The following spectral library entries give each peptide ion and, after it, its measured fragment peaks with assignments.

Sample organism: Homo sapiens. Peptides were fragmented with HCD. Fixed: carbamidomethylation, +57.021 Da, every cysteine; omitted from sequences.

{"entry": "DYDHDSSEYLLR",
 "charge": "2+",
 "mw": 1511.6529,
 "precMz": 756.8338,
 "mz_values": [982.482, 867.456, 253.092, 110.072, 983.473, 251.102, 564.352, 175.119, 780.426, 1119.534, 646.213, 973.502, 560.775, 136.076, 531.185, 560.275, 129.103, 225.098, 171.113, 693.396, 368.122, 288.202, 235.083, 795.988, 747.820, 618.292, 143.118, 429.287, 524.170, 609.281, 295.014, 311.209, 350.109, 356.510, 363.206, 110.066, 236.066, 224.420, 256.003, 136.086, 147.112, 169.098, 113.728],
 "intensity_values": [100, 84, 44, 40, 35, 32, 29, 29, 22, 21, 19, 18, 17, 17, 10, 9, 9, 9, 8, 8, 8, 6, 6, 6, 6, 5, 5, 5, 5, 5, 5, 4, 4, 4, 4, 4, 4, 4, 4, 3, 3, 3, 2],
 "assignment": ["y8", "y7", "internal DH", "Imm-H", "", "a2", "y4", "y1", "y6", "y9", "b5", "", "", "Imm-Y", "b4", "y9(2+)", "", "internal DH-CO", "", "y5", "internal DHD", "y2", "", "", "precursor-H2O(2+)", "", "", "", "", "y10-NH3(2+)", "", "", "", "", "", "", "", "", "", "", "", "", ""]}
P(correct): 99%

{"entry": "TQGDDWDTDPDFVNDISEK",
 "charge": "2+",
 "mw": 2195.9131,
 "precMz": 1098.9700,
 "mz_values": [1163.566, 465.202, 376.153, 213.089, 230.115, 705.349, 363.190, 1494.673, 1379.640, 136.077, 1278.596, 255.021, 951.486, 1034.378, 804.419, 253.120, 277.120, 517.193, 476.278, 591.303, 119.083, 317.022, 1198.515, 685.261, 288.043, 402.164, 159.093, 213.994, 255.992, 1680.771, 818.299, 499.186, 475.228, 289.026, 120.082, 195.078, 675.279, 688.300, 249.125, 464.145, 447.187, 1967.843, 147.114, 805.264, 1248.051, 185.094, 232.005, 1197.998, 230.013, 348.158, 1016.365, 589.196, 276.157, 500.179, 271.017, 129.103, 564.268, 233.130, 275.011, 358.161, 1968.815, 686.249, 800.293, 1010.942],
 "intensity_values": [100, 42, 38, 30, 28, 26, 26, 25, 22, 21, 18, 17, 16, 15, 15, 14, 14, 13, 12, 11, 11, 10, 10, 10, 10, 9, 9, 9, 8, 8, 8, 8, 8, 7, 7, 7, 7, 7, 7, 7, 6, 6, 6, 6, 6, 6, 6, 5, 5, 5, 5, 5, 5, 5, 5, 4, 4, 4, 4, 4, 4, 4, 4, 4],
 "assignment": ["y10", "", "", "b2-NH3", "b2", "y6", "y3", "y13", "y12", "", "y11", "", "y8", "b9", "y7", "", "", "b5", "y4", "y5", "", "", "", "b6-H2O", "", "b4", "Imm-W", "", "", "", "b7", "b5-H2O", "", "", "Imm-F", "", "", "internal PDFVND", "", "", "", "y17", "y1", "", "", "", "", "", "", "", "b9-H2O", "", "y2", "", "", "y1-H2O", "", "", "", "", "", "b6-NH3", "b7-H2O", ""]}
P(correct): 99%

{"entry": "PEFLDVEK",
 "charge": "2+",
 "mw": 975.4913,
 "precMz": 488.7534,
 "mz_values": [750.404, 227.103, 879.449, 199.108, 602.285, 375.224, 147.113, 603.345, 479.772, 374.171, 459.261, 129.103, 475.254, 120.081, 276.156, 735.410, 130.086, 701.351, 214.119, 861.436, 954.388, 258.145, 186.124, 830.399, 376.187, 239.089, 277.119, 133.086, 490.799, 588.339, 536.311, 361.189, 736.404, 584.275, 214.155, 556.281, 605.346, 272.172, 355.125, 480.754, 260.197, 730.343, 621.370, 604.310, 431.741, 403.418, 535.276, 272.971, 862.452, 491.306, 136.076, 207.114, 240.135, 237.909],
 "intensity_values": [100, 61, 52, 40, 22, 19, 19, 16, 13, 13, 13, 12, 9, 8, 8, 8, 7, 6, 6, 6, 6, 6, 6, 6, 5, 5, 3, 3, 3, 3, 3, 3, 3, 2, 2, 2, 2, 2, 2, 2, 2, 2, 2, 2, 2, 2, 2, 2, 2, 2, 1, 1, 1, 1],
 "assignment": ["y6", "b2", "y7", "a2", "b5", "y3", "y1", "", "", "b3", "", "y1-H2O", "internal FLDV", "Imm-F", "y2", "", "y1-NH3", "b6", "", "y7-H2O", "", "y2-H2O", "", "b7", "internal FLD", "", "internal EF", "", "", "", "", "", "", "b5-H2O", "", "", "", "", "", "", "", "", "", "", "", "", "", "", "", "", "", "", "", ""]}
P(correct): 99%

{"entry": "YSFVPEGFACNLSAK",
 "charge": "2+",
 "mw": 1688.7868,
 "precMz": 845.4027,
 "mz_values": [120.081, 1193.561, 380.160, 251.103, 967.466, 219.149, 398.172, 136.076, 233.092, 439.220, 1096.509, 147.113, 129.102, 597.284, 776.301, 241.155, 692.341, 763.378, 227.103, 403.199, 861.395, 1176.542, 199.108, 240.134, 799.459, 284.124, 370.197, 175.119, 889.391, 235.108, 431.196, 662.262, 226.120, 605.314, 143.118, 447.223, 827.454, 223.108, 469.245, 305.183, 204.134, 324.193, 933.526, 1292.631, 419.192, 258.145, 183.150, 363.187, 1074.515, 353.151, 418.268, 130.086, 1175.548, 502.230, 1483.610, 1335.647, 675.314, 476.274, 286.141, 132.102, 558.341, 959.396, 1545.585, 217.082],
 "intensity_values": [100, 64, 61, 18, 18, 14, 13, 13, 13, 13, 13, 12, 12, 11, 11, 10, 10, 10, 8, 8, 8, 8, 8, 7, 7, 7, 6, 6, 6, 6, 6, 6, 6, 6, 5, 5, 5, 5, 5, 5, 5, 5, 5, 5, 5, 4, 4, 4, 4, 4, 4, 4, 4, 4, 4, 4, 4, 4, 4, 4, 4, 4, 3, 3],
 "assignment": ["Imm-F", "y11", "b3-H2O", "b2", "y9", "", "b3", "Imm-Y", "b2-H2O", "", "y10", "y1", "y1-H2O", "y11(2+)", "", "", "y6", "y7", "internal PE", "", "", "y11-NH3", "internal PE-CO", "", "", "internal PEG", "", "", "", "internal SF", "internal PEGF", "internal PEGFAC", "", "", "", "", "", "a2", "", "y3", "", "", "", "y12", "", "", "", "", "", "", "y4", "y1-NH3", "y11-H2O", "internal PEGFA", "", "", "y6-NH3", "", "", "", "", "", "", ""]}
P(correct): 99%

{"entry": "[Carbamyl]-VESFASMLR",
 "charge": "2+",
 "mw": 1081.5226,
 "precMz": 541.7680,
 "mz_values": [811.414, 115.087, 577.313, 143.082, 120.081, 940.456, 724.382, 506.276, 175.119, 215.128, 341.146, 136.076, 201.124, 272.124, 129.103, 229.119, 110.072, 102.056, 288.203, 147.113, 190.054, 298.140, 159.092, 922.447, 207.113, 183.150, 679.401, 893.492, 419.243, 130.065, 271.176, 197.129, 215.140, 490.277, 359.156, 793.403, 305.081, 130.087, 199.071, 185.165, 143.118, 158.093, 303.180, 199.181, 488.213, 211.144, 235.108, 217.082, 189.087, 101.072, 690.394, 259.154, 615.315, 279.098, 258.145, 261.160, 871.341, 157.134, 233.165, 346.141, 243.133, 116.071, 185.129, 187.108],
 "intensity_values": [100, 91, 87, 76, 68, 66, 48, 47, 46, 35, 33, 27, 27, 25, 19, 17, 16, 15, 15, 14, 13, 13, 13, 12, 11, 11, 10, 10, 10, 9, 9, 9, 8, 8, 8, 7, 7, 7, 7, 7, 6, 6, 6, 6, 6, 6, 6, 6, 6, 5, 5, 5, 5, 5, 5, 5, 4, 3, 3, 3, 3, 3, 3, 3],
 "assignment": ["y7", "a1", "y5", "b1", "Imm-F", "y8", "y6", "y4", "y1", "", "b3-H2O", "", "", "b2", "", "", "", "Imm-E", "y2", "", "", "", "", "y8-H2O", "internal SF-CO", "", "", "", "y3", "", "y2-NH3", "", "", "", "b3", "y7-H2O", "", "", "internal ES-H2O", "", "", "y1-NH3", "", "", "b4-H2O", "", "internal SF", "internal ES", "internal ES-CO", "", "", "", "", "", "", "", "", "", "", "", "", "", "", ""]}
P(correct): 99%